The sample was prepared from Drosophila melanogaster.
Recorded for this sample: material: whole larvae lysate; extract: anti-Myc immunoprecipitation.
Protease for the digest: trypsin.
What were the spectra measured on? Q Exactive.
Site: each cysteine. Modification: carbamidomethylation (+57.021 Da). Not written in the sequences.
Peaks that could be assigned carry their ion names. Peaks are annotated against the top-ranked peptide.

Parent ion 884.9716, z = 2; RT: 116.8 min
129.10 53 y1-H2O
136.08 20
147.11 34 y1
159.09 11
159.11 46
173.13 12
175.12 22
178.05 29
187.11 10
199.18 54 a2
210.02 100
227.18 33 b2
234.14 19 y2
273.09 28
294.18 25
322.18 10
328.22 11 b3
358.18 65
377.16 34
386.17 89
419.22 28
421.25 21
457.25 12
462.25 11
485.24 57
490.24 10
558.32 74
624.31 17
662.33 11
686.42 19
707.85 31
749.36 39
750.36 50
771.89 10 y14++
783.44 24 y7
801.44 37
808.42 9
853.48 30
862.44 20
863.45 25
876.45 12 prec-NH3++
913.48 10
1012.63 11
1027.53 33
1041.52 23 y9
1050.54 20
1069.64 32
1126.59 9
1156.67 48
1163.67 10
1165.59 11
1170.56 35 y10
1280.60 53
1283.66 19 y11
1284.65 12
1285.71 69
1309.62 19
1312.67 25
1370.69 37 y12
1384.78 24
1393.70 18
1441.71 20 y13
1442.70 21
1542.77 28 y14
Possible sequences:
#1 LITASLEEEGLEHLSK	confident, 99%
Modified residues: none | Formula: C77H129N19O28 | Monoisotopic mass: 1767.9254 Da | Bonds covered: 9 of 15 | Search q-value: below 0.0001 | Measured neutral mass: 1767.929 Da